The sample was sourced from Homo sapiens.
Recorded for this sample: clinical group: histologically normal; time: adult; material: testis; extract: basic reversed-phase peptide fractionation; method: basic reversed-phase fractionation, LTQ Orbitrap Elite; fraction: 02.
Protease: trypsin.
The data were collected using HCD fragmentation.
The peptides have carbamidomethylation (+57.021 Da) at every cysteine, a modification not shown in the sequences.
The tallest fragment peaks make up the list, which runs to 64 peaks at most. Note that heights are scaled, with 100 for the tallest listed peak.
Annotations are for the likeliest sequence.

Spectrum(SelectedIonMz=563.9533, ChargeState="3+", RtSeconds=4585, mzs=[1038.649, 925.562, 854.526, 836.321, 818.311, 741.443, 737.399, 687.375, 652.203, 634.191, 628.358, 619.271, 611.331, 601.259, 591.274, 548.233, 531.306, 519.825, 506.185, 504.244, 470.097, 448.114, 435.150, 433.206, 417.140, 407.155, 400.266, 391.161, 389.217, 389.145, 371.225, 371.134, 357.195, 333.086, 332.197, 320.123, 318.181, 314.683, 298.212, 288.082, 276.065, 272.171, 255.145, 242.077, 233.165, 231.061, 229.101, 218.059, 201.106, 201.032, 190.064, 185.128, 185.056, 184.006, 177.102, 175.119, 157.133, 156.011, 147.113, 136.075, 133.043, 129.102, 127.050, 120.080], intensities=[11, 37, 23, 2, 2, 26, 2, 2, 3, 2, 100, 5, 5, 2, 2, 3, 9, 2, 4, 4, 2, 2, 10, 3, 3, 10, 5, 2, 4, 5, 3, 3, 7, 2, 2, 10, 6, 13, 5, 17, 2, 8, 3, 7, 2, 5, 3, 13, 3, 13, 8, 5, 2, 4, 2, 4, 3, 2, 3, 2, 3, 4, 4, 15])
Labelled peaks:
y1 +R	175.119
y2 +P	272.171
y3 +K	400.266
y4 +M	531.306
y5 +P	628.358
y5^2+	314.683
y6 +L	741.443
y6^2+	371.225
y7 +L	854.526
y8 +A	925.562
y9 +I	1038.649
y9^2+	519.825
b2 +GC	218.059
b3 +D	333.086
b4 +D	448.114
b6 +GF	652.203
b8 +IA	836.321
y2-NH3	255.145
y5-NH3	611.331
b6-H2O	634.191
b8-H2O	818.311
a2	190.064
int(IA-CO)	157.133
int(IA)	185.128
int(PM-CO)	201.106
int(PM)	229.101
int(DD)	231.061
int(CD)	276.065
int(DDG)	288.082
int(IAL)	298.212
int(GFI)	318.181
int(DGF)	320.123
int(FIA)	332.197
int(PMK)	357.195
int(GFIA)	389.217
int(DGFI)	433.206
int(DDGF)	435.150
immonium F	120.080
immonium C(cam)	133.043
Assignment: GCDDGFIALLPMKPR
P(correct): 0.99
Mods: only the fixed ones
Molecular formula: C74H120N20O21S2
Mass error: +0.1 ppm
Matched intensity: 81%
From protein: Paternally-expressed gene 3 protein (PEG3, Q9GZU2)
Taxon: Homo sapiens
Residues the ladder does not order: G1-C2, G5-F6